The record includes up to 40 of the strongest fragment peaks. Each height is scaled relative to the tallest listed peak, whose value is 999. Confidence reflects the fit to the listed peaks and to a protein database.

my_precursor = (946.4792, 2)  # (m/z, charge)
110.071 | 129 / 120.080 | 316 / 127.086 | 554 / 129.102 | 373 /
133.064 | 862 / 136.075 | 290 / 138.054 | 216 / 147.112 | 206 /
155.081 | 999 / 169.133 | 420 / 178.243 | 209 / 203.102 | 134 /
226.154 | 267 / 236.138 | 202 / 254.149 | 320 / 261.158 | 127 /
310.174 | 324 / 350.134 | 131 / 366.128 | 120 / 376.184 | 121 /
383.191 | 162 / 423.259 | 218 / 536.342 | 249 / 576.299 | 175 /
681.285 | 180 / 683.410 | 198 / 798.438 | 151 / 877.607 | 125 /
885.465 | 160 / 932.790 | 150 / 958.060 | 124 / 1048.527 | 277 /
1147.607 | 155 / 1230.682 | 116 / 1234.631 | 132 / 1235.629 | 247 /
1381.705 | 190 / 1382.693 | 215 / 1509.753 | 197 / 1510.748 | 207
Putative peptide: GPVEGAFSVYSDFLLYK, probability 99%
Modifications: none
Theoretical neutral mass: 1890.9404 Da
Error: +1.8 ppm
Matched intensity: 67%
Bonds covered: 14 of 16
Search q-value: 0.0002
Protein's organism: Homo sapiens
Observed mass: 1890.944 Da
Interpreted peaks: y1 147.112, y2 310.174, y3 423.259, y4 536.342, y5 683.410, y6 798.438, y7 885.465, y8 1048.527, y9 1147.607, y10 1234.631, y11 1381.705, y13 1509.753, b2 155.081, b3 254.149, b4 383.191, y1-H2O 129.102, b3-H2O 236.138, a2 127.086, a3 226.154, internal FL 261.158, internal SDF 350.134, internal YSD 366.128, internal DFL 376.184, F immonium 120.080, Y immonium 136.075, y13 13C 1510.748

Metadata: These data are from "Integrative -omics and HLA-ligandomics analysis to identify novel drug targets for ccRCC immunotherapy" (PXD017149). Sample origin: Homo sapiens. HLA ligandomics of clear cell renal cell carcinoma tumors, paired non-tumor kidney tissue and benign tissues was used to find tumor-exclusive HLA-presented peptides. These were intersected with ccRCC-enriched pathway genes from transcriptomics to propose immunotherapy targets. Recorded for this sample: material: tumor tissue; clinical group: clear cell renal cell carcinoma; extract: HLA class II peptides (Tü39 and L243 immunoprecipitation). Protease: none. Peptides were fragmented with HCD and the spectra were recorded on LTQ Orbitrap.